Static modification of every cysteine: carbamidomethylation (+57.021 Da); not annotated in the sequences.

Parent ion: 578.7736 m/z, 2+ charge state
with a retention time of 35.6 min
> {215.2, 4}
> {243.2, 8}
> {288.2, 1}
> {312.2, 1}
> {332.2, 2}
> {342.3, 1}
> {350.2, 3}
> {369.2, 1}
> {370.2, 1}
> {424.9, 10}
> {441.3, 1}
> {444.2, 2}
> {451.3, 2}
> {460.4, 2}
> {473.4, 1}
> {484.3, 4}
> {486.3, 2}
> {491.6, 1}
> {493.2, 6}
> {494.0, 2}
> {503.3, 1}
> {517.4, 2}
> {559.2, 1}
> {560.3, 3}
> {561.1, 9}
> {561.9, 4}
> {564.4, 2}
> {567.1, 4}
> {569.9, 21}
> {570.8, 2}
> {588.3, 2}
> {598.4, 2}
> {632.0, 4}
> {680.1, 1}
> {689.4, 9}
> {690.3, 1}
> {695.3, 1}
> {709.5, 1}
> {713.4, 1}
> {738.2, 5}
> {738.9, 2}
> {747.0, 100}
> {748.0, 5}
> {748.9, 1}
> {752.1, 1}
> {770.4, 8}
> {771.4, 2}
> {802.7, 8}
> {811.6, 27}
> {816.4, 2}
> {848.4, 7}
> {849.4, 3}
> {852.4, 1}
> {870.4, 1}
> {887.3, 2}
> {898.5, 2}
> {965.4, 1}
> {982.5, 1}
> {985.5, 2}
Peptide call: GNSQGDFYIR (prob. 99%)
Molecular formula: C50H73N15O17
Monoisotopic mass: 1155.5309 Da
Precursor error: +1.5 ppm
Bond coverage: 2 of 9
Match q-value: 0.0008
Measured neutral mass: 1155.533 Da
Assignments:
770.4	y_6
493.2	y_8++
689.4	b_7-NH3
569.9	prec-H2O++
690.3	b_7-NH3 M+1
771.4	y_6 M+1

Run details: This sample is of Homo sapiens origin. Sample details: method: Orbitrap Fusion Lumos, trypsin digest, CID. Protein cleavage by trypsin. Fragmentation | CID. The fragment scans are low resolution (about ±0.5 m/z).